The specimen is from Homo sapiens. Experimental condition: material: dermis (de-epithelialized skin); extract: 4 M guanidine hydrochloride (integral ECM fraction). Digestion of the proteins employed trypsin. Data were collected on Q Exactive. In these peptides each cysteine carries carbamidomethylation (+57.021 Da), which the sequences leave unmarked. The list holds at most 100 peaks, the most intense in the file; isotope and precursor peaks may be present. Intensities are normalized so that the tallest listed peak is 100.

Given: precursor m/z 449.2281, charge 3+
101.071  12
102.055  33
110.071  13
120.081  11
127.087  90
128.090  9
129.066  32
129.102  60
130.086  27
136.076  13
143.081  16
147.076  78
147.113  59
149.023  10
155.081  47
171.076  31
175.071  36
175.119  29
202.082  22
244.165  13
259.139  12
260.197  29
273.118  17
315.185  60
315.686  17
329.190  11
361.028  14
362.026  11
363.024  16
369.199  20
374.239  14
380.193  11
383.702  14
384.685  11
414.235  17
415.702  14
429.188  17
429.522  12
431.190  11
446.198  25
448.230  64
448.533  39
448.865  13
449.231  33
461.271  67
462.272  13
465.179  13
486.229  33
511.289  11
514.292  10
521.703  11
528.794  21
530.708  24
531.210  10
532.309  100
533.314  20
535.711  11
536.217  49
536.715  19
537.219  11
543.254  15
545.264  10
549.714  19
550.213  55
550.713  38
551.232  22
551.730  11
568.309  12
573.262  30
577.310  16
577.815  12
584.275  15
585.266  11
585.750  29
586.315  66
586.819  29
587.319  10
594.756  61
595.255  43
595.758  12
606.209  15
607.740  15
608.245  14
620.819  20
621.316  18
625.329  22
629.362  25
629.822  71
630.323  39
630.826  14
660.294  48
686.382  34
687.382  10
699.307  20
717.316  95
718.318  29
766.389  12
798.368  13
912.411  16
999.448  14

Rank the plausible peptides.
SSDRVDGPASNLK
Estimated confidence: very high, 99%
Could also be: none

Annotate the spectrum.
- 147.113: y1
- 260.197: y2
- 374.239: y3
- 461.271: y4
- 532.309: y5
- 629.362: y6
- 315.185: y6^2
- 686.382: y7
- 528.794: y10^2
- 629.822: y12^2
- 175.071: b2
- 446.198: b4
- 545.264: b5
- 660.294: b6
- 717.316: b7
- 129.102: y1-H2O
- 130.086: y1-NH3
- 620.819: y12-H2O^2
- 699.307: b7-H2O
- 147.076: a2
- 449.231: parent^3
- 127.087: internal-GP-CO
- 155.081: internal-GP
- 202.082: internal-SN
- 273.118: internal-ASN
- 486.229: internal-DRVD
- 128.090: internal-GP-CO+i
- 315.686: y6^2+i
- 462.272: y4+i
- 533.314: y5+i
- 621.316: y12-H2O^2+i
- 630.323: y12^2+i
- 630.826: y12^2+2i
- 687.382: y7+i
- 718.318: b7+i

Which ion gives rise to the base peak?
The ion y5 accounts for m/z 532.309: the last 5 residues (ASNLK), charge 1+.

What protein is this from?
Collagen alpha-3(VI) chain (COL6A3, P12111), residues 952 to 964.